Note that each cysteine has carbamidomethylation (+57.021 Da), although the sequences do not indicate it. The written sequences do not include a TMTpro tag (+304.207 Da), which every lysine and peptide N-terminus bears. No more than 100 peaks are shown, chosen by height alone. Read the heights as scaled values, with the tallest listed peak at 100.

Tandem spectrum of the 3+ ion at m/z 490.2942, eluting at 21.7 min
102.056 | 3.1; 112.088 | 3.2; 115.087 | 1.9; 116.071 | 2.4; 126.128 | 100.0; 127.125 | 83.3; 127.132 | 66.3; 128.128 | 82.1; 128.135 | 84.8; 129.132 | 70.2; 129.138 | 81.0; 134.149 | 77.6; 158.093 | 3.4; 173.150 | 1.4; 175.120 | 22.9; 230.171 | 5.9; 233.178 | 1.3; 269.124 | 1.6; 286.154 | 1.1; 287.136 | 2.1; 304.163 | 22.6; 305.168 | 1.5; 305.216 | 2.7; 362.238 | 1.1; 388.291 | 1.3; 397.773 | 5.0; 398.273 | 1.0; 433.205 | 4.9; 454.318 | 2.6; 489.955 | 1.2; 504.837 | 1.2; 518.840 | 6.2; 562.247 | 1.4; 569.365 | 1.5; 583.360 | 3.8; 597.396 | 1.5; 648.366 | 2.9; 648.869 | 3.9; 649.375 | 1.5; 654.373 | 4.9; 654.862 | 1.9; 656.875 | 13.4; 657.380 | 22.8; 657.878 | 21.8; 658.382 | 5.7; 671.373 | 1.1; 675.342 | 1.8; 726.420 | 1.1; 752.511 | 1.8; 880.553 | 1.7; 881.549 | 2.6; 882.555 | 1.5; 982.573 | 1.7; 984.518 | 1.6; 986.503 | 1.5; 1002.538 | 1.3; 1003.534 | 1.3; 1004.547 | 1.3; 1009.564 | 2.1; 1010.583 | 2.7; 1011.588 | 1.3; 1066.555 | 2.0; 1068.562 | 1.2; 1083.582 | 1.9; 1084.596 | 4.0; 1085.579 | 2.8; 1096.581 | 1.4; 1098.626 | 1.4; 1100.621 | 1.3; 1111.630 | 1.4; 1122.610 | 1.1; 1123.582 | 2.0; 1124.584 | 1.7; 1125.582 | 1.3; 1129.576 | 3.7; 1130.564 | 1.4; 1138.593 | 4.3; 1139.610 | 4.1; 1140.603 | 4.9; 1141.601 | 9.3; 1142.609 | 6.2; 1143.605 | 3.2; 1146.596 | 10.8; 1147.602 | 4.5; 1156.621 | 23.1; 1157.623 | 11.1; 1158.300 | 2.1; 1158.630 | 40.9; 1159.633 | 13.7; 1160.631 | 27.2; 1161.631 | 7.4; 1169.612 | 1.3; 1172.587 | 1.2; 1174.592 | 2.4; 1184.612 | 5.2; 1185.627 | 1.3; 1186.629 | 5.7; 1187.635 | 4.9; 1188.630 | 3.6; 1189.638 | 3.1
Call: GKLEEER
Reliability: 0.99
Other candidates: none in contention
Modified residues: only the fixed ones; Formula: C51[13C]14H111N13[15N]4O20; Theoretical neutral mass: 1467.8542 Da; Backbone bonds with an ion: 6 of 6; Residues the ladder does not order: none
Peaks accounted for: [(175.120, "y1"), (304.163, "y2"), (433.205, "y3"), (562.247, "y4"), (675.342, "y5"), (362.238, "b1"), (397.773, "b2^2+"), (454.318, "b3^2+"), (518.840, "b4^2+"), (583.360, "b5^2+"), (158.093, "y1-NH3"), (286.154, "y2-H2O"), (287.136, "y2-NH3"), (102.056, "imm E"), (112.088, "imm R-NH3"), (305.216, "whole tag"), (126.128, "tag reporter"), (127.125, "tag reporter"), (127.132, "tag reporter"), (128.128, "tag reporter"), (128.135, "tag reporter"), (129.132, "tag reporter"), (129.138, "tag reporter"), (134.149, "tag reporter"), (305.168, "y2 isotope"), (398.273, "b2^2+ isotope")]

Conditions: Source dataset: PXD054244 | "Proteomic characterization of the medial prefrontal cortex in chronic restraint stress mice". organism=Mus musculus. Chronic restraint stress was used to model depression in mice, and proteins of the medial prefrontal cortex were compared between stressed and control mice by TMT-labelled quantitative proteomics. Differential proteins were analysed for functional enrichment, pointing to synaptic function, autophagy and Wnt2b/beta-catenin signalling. Sample details: material: medial prefrontal cortex. Peptides were produced with trypsin as the protease. Analysis was carried out on Orbitrap Fusion Lumos.